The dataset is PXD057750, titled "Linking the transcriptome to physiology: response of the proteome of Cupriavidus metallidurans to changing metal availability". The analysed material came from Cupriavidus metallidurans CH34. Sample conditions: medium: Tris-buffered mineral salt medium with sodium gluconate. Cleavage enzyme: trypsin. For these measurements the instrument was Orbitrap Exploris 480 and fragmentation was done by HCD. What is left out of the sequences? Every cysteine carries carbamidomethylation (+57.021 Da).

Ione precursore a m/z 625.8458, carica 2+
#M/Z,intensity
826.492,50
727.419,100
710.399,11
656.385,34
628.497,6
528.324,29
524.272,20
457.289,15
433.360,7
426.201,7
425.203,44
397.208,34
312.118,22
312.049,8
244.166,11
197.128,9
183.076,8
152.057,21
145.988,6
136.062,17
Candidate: [Glu->pyro-Glu]-EAEIVAQAGRPK
Match confidence: fair, 75%
Precursor neutral mass: 1249.677 Da
What each peak is:
244.166 → y(2)
457.289 → y(4)
528.324 → y(5)
656.385 → y(6)
727.419 → y(7)
826.492 → y(8)
183.076 → b(2)
312.118 → b(3)
425.203 → b(4)
524.272 → b(5)
710.399 → y(7)-NH3
397.208 → a(4)